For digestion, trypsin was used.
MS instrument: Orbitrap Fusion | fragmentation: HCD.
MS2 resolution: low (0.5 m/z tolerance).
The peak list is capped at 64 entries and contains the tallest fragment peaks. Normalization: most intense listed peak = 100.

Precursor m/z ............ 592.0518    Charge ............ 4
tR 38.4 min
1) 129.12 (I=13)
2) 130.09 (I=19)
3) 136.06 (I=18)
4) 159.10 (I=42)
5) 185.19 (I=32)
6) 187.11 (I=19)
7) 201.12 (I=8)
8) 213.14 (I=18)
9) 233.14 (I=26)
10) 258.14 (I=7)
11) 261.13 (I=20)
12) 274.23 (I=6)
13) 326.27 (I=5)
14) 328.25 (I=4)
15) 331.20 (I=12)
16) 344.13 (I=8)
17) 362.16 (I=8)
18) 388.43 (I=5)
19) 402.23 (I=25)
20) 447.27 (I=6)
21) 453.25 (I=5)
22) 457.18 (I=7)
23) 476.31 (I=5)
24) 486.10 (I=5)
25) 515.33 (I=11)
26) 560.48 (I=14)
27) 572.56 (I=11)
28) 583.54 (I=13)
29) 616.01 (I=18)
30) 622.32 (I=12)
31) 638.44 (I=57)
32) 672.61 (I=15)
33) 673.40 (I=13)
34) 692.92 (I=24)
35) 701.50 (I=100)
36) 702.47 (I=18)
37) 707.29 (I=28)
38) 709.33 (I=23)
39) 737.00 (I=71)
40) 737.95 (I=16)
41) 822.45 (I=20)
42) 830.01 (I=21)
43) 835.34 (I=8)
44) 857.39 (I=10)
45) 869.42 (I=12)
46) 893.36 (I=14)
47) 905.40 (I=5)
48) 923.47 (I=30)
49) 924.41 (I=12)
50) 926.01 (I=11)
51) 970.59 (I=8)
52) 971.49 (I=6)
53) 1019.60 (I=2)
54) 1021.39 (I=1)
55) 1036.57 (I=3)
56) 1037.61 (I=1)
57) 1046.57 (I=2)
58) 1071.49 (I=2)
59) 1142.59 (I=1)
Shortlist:
- KAQESYWAGNSTREELLAVGR, confident, 99%
PTMs: none; Theoretical neutral mass: 2364.1822 Da; Mass error: -1.7 ppm; Explained intensity: 45%
What each peak is: imm Y 136.06, imm W 159.10, y5(2+) 258.14, b3 328.25, y3 331.20, y4 402.23, b7(2+) 447.27, b4 457.18, y5 515.33, y10(2+) 572.56, y11(2+) 616.01, y13(2+) 701.50, b6 707.29, y14(2+) 737.00, y15(2+) 830.01, b15(2+) or y8-17 869.42, b7 893.36, b16(2+) 926.01, b9 1021.39